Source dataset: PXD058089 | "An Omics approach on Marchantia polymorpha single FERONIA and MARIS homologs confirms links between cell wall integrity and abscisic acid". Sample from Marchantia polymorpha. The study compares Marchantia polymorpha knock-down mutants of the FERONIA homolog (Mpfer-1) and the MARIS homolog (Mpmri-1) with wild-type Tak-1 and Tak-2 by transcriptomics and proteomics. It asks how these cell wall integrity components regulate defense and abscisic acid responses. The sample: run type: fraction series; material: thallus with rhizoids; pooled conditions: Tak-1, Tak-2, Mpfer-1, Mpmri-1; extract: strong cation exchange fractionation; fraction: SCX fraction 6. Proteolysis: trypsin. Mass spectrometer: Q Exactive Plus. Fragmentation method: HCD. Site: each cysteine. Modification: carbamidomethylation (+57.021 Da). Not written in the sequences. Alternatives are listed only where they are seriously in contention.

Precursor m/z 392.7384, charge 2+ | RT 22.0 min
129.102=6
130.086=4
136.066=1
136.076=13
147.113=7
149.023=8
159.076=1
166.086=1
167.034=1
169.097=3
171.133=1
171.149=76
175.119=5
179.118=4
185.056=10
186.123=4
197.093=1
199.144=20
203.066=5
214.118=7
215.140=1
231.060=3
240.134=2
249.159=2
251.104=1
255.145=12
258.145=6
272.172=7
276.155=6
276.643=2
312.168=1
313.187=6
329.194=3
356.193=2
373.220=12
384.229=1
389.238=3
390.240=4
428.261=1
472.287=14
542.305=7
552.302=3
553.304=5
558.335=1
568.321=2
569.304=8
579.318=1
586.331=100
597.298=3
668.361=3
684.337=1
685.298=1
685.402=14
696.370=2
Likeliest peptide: VVNVTPR
Confidence: 99%
Chemical formula: C34H61N11O10; Calculated mass: 783.4603 Da; Precursor error: +2.5 ppm; Share of listed intensity explained: 69%; Precursor neutral mass: 783.462 Da; Order not shown by the fragments: none
Ions assigned: 586.331 -> y5 | 171.149 -> a2 | 199.144 -> b2 | 685.402 -> y6 | 472.287 -> y4 | 255.145 -> y2-NH3 | 373.220 -> y3 | 569.304 -> y5-NH3 | 214.118 -> int. VN | 272.172 -> y2 | 313.187 -> b3 | 175.119 -> y1 | 186.123 -> int. VN-CO | 356.193 -> y3-NH3 | 568.321 -> y5-H2O